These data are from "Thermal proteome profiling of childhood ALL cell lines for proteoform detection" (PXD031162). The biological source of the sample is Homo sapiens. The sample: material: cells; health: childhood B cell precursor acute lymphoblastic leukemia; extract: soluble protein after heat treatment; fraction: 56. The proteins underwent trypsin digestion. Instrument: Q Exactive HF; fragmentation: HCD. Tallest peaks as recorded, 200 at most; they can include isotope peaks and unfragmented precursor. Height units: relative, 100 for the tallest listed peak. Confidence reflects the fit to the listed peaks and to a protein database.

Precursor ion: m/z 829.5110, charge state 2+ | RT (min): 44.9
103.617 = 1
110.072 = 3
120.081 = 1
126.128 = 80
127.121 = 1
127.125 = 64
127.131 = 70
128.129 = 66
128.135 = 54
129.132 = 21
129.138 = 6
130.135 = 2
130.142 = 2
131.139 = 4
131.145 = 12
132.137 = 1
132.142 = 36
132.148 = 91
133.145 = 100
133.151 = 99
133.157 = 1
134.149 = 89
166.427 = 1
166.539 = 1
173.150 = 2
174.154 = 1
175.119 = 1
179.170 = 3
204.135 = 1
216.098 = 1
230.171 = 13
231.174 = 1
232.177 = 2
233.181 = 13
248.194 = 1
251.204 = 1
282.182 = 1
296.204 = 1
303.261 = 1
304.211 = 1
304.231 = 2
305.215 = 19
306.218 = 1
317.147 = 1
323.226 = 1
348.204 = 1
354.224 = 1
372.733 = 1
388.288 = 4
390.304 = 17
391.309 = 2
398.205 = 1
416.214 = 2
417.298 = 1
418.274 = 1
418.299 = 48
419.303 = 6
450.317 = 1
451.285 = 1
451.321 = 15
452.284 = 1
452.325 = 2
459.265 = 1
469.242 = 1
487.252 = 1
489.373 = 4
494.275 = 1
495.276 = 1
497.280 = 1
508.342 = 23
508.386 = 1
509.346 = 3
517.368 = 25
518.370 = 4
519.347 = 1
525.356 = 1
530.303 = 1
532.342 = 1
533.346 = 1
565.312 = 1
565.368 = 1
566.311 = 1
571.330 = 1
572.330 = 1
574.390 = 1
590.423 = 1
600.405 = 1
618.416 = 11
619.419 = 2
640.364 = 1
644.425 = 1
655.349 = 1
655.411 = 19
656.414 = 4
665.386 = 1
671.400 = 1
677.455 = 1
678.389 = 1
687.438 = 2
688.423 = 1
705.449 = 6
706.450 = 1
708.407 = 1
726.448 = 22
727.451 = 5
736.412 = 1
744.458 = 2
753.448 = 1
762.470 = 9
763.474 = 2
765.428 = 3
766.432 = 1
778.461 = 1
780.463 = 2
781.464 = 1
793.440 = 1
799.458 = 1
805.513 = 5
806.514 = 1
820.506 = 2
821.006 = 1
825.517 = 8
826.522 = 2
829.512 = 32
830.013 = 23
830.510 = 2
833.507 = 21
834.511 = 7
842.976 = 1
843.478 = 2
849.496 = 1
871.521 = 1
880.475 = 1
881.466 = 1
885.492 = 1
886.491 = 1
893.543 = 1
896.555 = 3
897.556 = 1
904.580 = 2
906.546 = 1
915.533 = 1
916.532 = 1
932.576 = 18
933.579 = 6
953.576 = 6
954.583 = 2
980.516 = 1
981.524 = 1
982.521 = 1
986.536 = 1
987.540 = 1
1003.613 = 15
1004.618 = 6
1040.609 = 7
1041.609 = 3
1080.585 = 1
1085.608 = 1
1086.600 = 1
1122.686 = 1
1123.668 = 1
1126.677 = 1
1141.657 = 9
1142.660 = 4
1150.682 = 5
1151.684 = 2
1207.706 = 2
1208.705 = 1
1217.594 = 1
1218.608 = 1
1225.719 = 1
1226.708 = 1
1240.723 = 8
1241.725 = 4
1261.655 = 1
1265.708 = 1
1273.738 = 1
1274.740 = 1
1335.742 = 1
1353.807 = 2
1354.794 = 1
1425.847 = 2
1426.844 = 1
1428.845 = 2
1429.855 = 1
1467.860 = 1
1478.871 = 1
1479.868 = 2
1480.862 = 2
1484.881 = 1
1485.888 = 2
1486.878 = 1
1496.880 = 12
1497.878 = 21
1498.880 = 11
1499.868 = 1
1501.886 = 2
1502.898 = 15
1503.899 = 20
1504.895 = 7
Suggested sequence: [TMTpro]-LVTSGAVAFGK[TMTpro] 99%
PTMs: a TMTpro tag on the N-terminus and a TMTpro tag on K11; Precursor error: +0.9 ppm; Intensity explained: 85%; Bond coverage: 10 of 10; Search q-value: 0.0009; Protein: Delta-1-pyrroline-5-carboxylate synthase (ALDH18A1, P54886); Observed mass: 1657.007 Da
Ions assigned:
immonium F: 120.08
tag reporter: 126.13
tag reporter: 127.12
tag reporter: 127.13
tag reporter: 127.13
tag reporter: 128.13
tag reporter: 128.14
tag reporter: 129.13
tag reporter: 129.14
tag reporter: 130.14
tag reporter: 130.14
tag reporter: 131.14
tag reporter: 131.15
tag reporter: 132.14
tag reporter: 132.14
tag reporter: 132.15
tag reporter: 133.15
tag reporter: 133.15
tag reporter: 133.16
tag reporter: 134.15
internal-SGA: 216.10
tag ion: 305.22
tag ion isotope: 306.22
internal-TSGA: 317.15
a1: 390.30
a1 isotope: 391.31
b1: 418.30
b1 isotope: 419.30
y1: 451.32
y1 isotope: 452.33
a2: 489.37
y2: 508.34
y2 isotope: 509.35
b2: 517.37
b2 isotope: 518.37
y9++: 571.33
a3: 590.42
b3-H2O: 600.41
b3: 618.42
b3 isotope: 619.42
y3: 655.41
y3 isotope: 656.41
a4: 677.46
b4-H2O: 687.44
b4: 705.45
b4 isotope: 706.45
y4: 726.45
y4 isotope: 727.45
b5-H2O: 744.46
b5: 762.47
b5 isotope: 763.47
a6: 805.51
a6 isotope: 806.51
p-H2O++: 820.51
p-H2O++ isotope: 821.01
y5: 825.52
y5 isotope: 826.52
p++: 829.51
p++ isotope: 830.01
p++ 2nd isotope: 830.51
b6: 833.51
b6 isotope: 834.51
y6: 896.56
y6 isotope: 897.56
a7: 904.58
b7: 932.58
b7 isotope: 933.58
y7: 953.58
y7 isotope: 954.58
b8: 1003.61
b8 isotope: 1004.62
y8: 1040.61
y8 isotope: 1041.61
a9: 1122.69
y9: 1141.66
y9 isotope: 1142.66
b9: 1150.68
b9 isotope: 1151.68
b10: 1207.71
b10 isotope: 1208.71
y10: 1240.72
y10 isotope: 1241.73